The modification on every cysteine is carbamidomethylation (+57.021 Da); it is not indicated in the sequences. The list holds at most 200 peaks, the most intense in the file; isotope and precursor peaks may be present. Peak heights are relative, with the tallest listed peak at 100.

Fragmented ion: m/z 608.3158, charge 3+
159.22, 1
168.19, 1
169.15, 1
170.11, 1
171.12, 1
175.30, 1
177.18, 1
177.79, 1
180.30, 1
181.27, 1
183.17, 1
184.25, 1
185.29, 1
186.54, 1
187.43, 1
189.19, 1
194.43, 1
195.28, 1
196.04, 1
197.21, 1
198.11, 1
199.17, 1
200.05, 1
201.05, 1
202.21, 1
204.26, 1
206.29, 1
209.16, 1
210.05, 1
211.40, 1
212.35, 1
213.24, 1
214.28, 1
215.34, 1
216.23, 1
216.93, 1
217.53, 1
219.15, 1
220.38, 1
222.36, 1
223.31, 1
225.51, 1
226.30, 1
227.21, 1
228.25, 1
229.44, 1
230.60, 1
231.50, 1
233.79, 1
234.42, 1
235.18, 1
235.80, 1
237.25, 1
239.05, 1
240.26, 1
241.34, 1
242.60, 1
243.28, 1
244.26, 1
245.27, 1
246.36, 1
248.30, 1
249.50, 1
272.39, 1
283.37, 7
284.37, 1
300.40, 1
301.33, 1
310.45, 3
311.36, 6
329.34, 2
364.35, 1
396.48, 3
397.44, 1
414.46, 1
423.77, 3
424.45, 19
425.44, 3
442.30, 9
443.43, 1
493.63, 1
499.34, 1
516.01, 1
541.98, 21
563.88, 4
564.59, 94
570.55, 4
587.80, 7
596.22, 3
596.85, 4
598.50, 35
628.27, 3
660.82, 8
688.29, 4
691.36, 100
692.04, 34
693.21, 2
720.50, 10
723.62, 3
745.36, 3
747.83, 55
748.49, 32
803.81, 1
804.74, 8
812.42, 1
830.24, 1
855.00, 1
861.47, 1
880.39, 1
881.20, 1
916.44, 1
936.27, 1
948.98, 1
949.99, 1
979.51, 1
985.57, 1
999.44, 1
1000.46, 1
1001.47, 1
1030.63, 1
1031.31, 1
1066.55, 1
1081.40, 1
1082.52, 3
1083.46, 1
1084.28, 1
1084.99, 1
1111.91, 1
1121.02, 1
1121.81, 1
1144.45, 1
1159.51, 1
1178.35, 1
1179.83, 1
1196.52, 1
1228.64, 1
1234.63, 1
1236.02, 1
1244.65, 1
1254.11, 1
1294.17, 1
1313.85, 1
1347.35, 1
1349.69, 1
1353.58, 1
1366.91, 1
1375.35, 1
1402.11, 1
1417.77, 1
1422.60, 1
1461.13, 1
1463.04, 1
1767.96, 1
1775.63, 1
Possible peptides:
- GGTLLWIPEETHEVNK (prob. 0.90)
Modifications: none
Theoretical neutral mass: 1821.9261 Da
Explained intensity: 70%
Observed mass: 1821.926 Da
Residues whose order the peaks leave open: P8-K16
Ion assignments:
- y11^2+, 691.36
- y14-18^3+, 564.59
- y12^2+, 747.83
- y10^2+, 598.50
- y9^2+, 541.98
- b5-18, 424.45
- b5, 442.30
- y13^2+, 804.74
- b4-18, 311.36
- y14^3+, 570.55
- b6, 628.27
- b5-18 isotope, 425.44
- y9, 1082.52
- y9 isotope, 1083.46
- b5 isotope, 443.43

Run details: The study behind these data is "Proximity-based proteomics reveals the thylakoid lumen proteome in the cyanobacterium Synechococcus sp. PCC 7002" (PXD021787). Organisms in this study: Synechococcus sp. and Picosynechococcus sp. PCC 7002. Recorded for this sample: strain: PCC 7002; material: cells; medium: A+ medium, 37 °C, continuous light; treatment: biotin-phenol 2.5 mM 30 min then H2O2 10 mM 1 min (APEX2 labelling); extract: streptavidin enrichment of biotinylated proteins, on-bead trypsin digest. Protease for the digest: trypsin. The instrument was Q Exactive HF-X. Fragment masses are of low resolution, good to about 0.5 m/z.